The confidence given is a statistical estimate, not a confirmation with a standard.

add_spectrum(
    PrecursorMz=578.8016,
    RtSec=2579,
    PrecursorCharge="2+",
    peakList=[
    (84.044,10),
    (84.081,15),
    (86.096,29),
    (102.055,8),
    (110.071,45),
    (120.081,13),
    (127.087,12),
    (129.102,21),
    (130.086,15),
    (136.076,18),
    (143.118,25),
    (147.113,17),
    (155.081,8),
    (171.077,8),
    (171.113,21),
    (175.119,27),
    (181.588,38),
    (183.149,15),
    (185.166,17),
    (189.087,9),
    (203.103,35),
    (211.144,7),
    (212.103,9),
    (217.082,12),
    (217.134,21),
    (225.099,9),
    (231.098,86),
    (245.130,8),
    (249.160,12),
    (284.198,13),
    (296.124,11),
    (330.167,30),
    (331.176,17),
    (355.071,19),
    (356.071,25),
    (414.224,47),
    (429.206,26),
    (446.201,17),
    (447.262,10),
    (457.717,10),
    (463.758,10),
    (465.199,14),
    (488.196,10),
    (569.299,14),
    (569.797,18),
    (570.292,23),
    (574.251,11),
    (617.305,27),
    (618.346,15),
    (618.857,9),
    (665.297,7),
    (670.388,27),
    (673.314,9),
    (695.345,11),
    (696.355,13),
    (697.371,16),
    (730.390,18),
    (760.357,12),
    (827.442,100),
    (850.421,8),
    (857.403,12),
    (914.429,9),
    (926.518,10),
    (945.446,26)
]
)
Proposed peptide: TEVPLAENQR
Estimated confidence: confident, 99%
Formula: C48H81N15O18 | Calculated mass: 1155.5884 Da | Intensity explained: 39% | Source protein: Synaptopodin-2 (SYNPO2, Q9UMS6) | Stretches of unproven order: T1-E2, A6-Q9
Annotated peaks:
- 84.044: immonium E-H2O
- 86.096: immonium L/I
- 102.055: immonium E
- 175.119: y1
- 203.103: a2
- 231.098: b2
- 330.167: b3
- 414.224: y7++
- 463.758: y8++
- 569.797: prec-H2O++
- 570.292: prec-NH3++
- 617.305: y5
- 730.390: y6
- 827.442: y7
- 926.518: y8

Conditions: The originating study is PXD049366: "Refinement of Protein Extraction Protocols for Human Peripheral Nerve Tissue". The sample was prepared from Homo sapiens. Peptides were generated by digestion with trypsin. Instrument used: Orbitrap Eclipse. Fragmentation used: HCD.